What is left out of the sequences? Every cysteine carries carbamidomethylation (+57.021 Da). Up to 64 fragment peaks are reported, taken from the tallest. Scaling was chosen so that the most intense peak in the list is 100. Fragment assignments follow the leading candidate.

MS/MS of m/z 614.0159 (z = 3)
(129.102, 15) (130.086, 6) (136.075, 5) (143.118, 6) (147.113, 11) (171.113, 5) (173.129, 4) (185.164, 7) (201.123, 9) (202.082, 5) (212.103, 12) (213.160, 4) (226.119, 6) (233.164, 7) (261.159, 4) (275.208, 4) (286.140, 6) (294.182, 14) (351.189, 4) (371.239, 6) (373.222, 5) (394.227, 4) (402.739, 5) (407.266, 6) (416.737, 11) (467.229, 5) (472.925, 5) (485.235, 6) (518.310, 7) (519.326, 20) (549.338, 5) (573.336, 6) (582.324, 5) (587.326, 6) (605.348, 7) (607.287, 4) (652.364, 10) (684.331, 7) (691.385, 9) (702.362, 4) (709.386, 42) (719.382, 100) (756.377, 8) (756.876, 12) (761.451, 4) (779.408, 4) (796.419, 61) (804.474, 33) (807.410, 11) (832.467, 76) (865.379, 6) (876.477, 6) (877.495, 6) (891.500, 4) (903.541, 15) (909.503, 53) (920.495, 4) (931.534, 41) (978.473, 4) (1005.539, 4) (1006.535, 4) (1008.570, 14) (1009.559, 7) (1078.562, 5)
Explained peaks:
m/z 147.11: y(1) +K
m/z 294.18: y(2) +F
m/z 407.27: y(3) +L
m/z 652.36: y(6) +GST
m/z 709.39: y(7) +G
m/z 796.42: y(8) +S
m/z 909.50: y(9) +L
m/z 1008.57: y(10) +V
m/z 371.24: b(3) +RTL
m/z 518.31: b(4) +F
m/z 719.38: b(6) +SN
m/z 832.47: b(7) +I
m/z 416.74: b(7)^2
m/z 931.53: b(8) +V
m/z 129.10: y(1)-H2O
m/z 130.09: y(1)-NH3
m/z 891.50: y(9)-H2O
m/z 587.33: b(5)-H2O
m/z 702.36: b(6)-NH3
m/z 351.19: b(6)-H2O^2
m/z 691.39: a(6)
m/z 804.47: a(7)
m/z 903.54: a(8)
m/z 173.13: internal-LS-CO
m/z 185.16: internal-IV-CO
m/z 201.12: internal-LS
m/z 202.08: internal-SN
m/z 213.16: internal-IV
m/z 233.16: internal-LF-CO
m/z 261.16: internal-LF
What it could be: {"RTLFSNIVLSGGSTLFK": "secure"}
Formula: C84H138N22O24; Monoisotopic mass: 1839.0254 Da; Intensity explained: 73%; Neutral mass: 1839.026 Da; Order not shown by the fragments: R1-L3, S5-N6, G12-T14

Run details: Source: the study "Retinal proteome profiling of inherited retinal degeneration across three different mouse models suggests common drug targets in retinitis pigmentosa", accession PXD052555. The analysed material came from Mus musculus. Sample details: material: retina; genotype: Pde6b rd10 homozygous; health: retinitis pigmentosa model; time: postnatal day 38; setting: dark rearing to postnatal day 28, then cyclic light rearing for 9 days; sex: male. The protease used was trypsin. Instrument: Q Exactive; fragmentation: HCD.